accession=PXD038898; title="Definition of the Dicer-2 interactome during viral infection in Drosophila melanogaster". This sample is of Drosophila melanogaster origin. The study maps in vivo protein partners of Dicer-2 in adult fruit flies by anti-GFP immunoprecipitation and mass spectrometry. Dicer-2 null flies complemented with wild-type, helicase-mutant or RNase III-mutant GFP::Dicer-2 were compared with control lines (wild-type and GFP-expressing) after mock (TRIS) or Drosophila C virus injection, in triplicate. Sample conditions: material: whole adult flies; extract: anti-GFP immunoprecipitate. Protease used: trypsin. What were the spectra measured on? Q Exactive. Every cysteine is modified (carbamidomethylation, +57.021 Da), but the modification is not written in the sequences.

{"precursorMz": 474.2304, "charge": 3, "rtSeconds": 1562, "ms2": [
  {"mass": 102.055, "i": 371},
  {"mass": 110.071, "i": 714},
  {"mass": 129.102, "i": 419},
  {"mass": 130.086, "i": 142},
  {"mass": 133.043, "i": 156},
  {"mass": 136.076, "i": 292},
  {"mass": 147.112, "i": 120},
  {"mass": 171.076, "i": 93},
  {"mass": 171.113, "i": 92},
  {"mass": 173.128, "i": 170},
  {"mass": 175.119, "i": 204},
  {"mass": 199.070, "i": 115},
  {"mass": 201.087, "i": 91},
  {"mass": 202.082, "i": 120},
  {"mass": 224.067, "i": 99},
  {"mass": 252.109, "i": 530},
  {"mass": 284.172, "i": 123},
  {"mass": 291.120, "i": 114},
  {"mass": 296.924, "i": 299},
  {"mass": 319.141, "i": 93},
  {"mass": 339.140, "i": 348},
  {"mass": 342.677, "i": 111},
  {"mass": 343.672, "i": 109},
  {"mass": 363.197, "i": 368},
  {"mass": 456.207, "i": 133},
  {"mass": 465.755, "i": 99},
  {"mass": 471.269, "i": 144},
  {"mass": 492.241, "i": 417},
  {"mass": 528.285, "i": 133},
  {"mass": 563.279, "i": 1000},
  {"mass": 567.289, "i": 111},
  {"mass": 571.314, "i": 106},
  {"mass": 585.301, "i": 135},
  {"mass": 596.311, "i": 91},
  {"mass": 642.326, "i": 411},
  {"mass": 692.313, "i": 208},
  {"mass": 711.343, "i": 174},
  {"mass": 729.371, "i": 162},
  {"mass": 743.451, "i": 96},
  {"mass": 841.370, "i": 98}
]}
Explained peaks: y1 = 175.119; y3 = 363.197; y4 = 492.241; y5 = 563.279; y6 = 692.313; b5 = 471.269; b6 = 528.285; b7 = 642.326; b8 = 729.371; b8-H2O = 711.343; b9-NH3 = 841.370; immonium E = 102.055
ID: GRGLSGNSEAETSR
Estimated confidence: 0.99
Modifications: none; Calculated monoisotopic mass: 1419.6702 Da; Precursor mass error: -0.6 ppm; Intensity explained: 42%; Cleavages seen: 8 of 13; Protein match: Adaptor protein complex 2, mu subunit, isoform A (AP-2mu, O62530); Order not shown by the fragments: G1-S5, T12-S13